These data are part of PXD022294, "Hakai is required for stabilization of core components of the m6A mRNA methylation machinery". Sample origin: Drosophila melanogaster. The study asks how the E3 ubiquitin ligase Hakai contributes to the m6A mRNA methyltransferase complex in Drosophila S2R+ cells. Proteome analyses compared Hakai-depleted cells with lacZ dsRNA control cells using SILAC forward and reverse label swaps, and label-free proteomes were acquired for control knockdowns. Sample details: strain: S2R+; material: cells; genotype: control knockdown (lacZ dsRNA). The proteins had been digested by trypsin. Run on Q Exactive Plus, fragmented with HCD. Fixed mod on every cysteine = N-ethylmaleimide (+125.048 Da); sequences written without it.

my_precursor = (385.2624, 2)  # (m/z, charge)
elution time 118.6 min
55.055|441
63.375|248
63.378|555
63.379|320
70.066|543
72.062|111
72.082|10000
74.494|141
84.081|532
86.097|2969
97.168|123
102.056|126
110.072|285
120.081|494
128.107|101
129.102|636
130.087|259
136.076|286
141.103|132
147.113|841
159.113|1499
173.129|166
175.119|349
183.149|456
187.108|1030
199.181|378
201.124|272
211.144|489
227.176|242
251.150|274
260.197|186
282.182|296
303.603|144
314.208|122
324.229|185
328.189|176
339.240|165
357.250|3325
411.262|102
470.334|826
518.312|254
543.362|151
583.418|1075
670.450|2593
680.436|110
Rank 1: VSILPIK, probability 99%
Modified residues: none; Elemental formula: C37H68N8O9; Monoisotopic mass: 768.5109 Da; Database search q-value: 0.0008; Source protein: Autophagy-related protein 2 (Atg2, Q9VZX7); Species: Drosophila melanogaster; Neutral mass: 768.510 Da; Residues the ladder does not order: none
What each peak is: y1 147.113; y2 260.197; y3 357.250; y4 470.334; y5 583.418; y6 670.450; b2 187.108; y1-H2O 129.102; y1-NH3 130.087; y3-H2O 339.240; b3-H2O 282.182; a2 159.113; int SI-CO 173.129; int LP-CO 183.149; int IL-CO 199.181; int SI 201.124; int LP 211.144; int IL 227.176; int SIL 314.208; int ILP 324.229; int SILP 411.262; Imm-P 70.066; Imm-V 72.082; Imm-K-NH3 84.081; Imm-L/I 86.097